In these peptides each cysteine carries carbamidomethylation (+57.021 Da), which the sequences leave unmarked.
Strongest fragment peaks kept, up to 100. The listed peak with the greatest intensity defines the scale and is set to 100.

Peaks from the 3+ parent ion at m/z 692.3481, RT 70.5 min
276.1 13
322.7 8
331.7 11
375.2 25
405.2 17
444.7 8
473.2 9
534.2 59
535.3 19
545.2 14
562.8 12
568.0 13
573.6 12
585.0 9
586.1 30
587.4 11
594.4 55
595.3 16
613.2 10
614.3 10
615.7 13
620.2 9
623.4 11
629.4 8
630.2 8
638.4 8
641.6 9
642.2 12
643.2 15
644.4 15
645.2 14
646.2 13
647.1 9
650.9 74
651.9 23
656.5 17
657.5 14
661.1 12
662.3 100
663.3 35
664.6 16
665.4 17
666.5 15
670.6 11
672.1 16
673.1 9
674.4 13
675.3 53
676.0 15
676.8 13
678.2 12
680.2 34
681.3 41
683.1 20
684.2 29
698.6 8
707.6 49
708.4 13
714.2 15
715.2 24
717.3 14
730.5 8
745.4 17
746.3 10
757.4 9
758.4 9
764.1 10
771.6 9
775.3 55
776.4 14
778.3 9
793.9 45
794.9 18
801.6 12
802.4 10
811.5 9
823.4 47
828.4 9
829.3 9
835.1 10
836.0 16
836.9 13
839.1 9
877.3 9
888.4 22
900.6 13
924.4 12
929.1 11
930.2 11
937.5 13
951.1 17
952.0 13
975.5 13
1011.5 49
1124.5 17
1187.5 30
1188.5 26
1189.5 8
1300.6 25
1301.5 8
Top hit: SLGSQLQDTQELLQEETR [high, 99%]
Mass error: +2.2 ppm | Bonds covered: 11 of 17 | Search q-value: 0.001 | Protein match: Myosin-11 (Myh11, O08638) | Residues: 1312-1329 | Observed mass: 2074.022 Da | Cleavage: one end was not made by the enzyme
Peak annotations: 276.1 (y2) | 405.2 (y3) | 473.2 (b5) | 534.2 (y4) | 535.3 (y4+i) | 594.4 (b11²⁺) | 650.9 (b12²⁺) | 662.3 (y5) | 663.3 (y5+i) | 681.3 (y11²⁺) | 707.6 (b13²⁺) | 714.2 (b7) | 745.4 (y12²⁺) | 771.6 (b14²⁺) | 775.3 (y6) | 776.4 (y6+i) | 829.3 (b8) | 836.0 (b15²⁺) | 888.4 (y7) | 900.6 (b16²⁺ or y15-H2O²⁺) | 951.1 (b17²⁺) | 1187.5 (b11) | 1188.5 (b11+i) | 1300.6 (b12) | 1301.5 (b12+i)

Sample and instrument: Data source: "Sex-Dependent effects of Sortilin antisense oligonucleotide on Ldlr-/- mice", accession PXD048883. The sample material stems from Mus musculus. Aortic arches bead-homogenized, digested with the iST kit (30 µg protein); label-free nanoLC-MS/MS on C18 (90 min gradient) with an Orbitrap Fusion Lumos, top-speed CID and ion-trap MS/MS. Sample details: material: aortic arch; genotype: Ldlr knockout; medium: high-fat diet; time: 15 weeks of treatment; treatment: control antisense oligonucleotide (ASO-CT). Proteolysis was carried out with trypsin. Instrument: Orbitrap Fusion Lumos, CID. Fragment masses are of low resolution, good to about 0.5 m/z.